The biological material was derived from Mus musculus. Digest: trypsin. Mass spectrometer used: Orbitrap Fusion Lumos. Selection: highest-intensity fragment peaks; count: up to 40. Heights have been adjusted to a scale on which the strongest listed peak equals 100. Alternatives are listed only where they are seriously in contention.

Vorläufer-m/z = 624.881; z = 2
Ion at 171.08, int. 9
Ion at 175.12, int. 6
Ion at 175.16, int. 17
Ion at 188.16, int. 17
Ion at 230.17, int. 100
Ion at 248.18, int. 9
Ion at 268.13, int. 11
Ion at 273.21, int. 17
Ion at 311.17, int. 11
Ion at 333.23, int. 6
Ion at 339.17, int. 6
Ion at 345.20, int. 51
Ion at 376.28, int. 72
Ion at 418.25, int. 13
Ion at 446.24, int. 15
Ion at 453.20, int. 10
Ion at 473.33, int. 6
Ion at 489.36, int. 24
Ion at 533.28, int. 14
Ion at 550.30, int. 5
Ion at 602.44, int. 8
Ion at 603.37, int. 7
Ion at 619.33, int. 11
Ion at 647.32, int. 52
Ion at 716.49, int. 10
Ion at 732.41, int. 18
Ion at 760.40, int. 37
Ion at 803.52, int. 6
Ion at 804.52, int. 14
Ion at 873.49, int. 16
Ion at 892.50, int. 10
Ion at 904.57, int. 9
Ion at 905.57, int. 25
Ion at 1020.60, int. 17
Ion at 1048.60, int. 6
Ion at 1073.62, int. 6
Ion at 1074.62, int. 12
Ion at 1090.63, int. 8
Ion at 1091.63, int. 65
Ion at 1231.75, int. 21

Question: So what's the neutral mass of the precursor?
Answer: 1247.747 Da [(m/z − 1.00728) × 2].

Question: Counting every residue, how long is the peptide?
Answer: Peptide length = 7 residues.

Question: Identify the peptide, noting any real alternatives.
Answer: (+229.16)-DTSNLLK(+229.16)
Reliability: firm

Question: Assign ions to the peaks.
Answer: whole tag (230.17) | y1 (376.28) | b4 (647.32) | b1 (345.20) | b5 (760.40) | y2 (489.36) | a5 (732.41) | b6 (873.49) | b2 (446.24) | b3 (533.28) | a2 (418.25) | a4 (619.33) | y4 (716.49) | y6 (904.57) | y3 (602.44) | y5 (803.52)

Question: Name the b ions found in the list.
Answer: b1, b2, b3, b4, b5 and b6.

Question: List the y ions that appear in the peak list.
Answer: y1, y2, y3, y4, y5 and y6.

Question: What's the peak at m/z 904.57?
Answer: It is y6 at m/z 904.57: the last 6 residues (TSNLLK), charge 1+.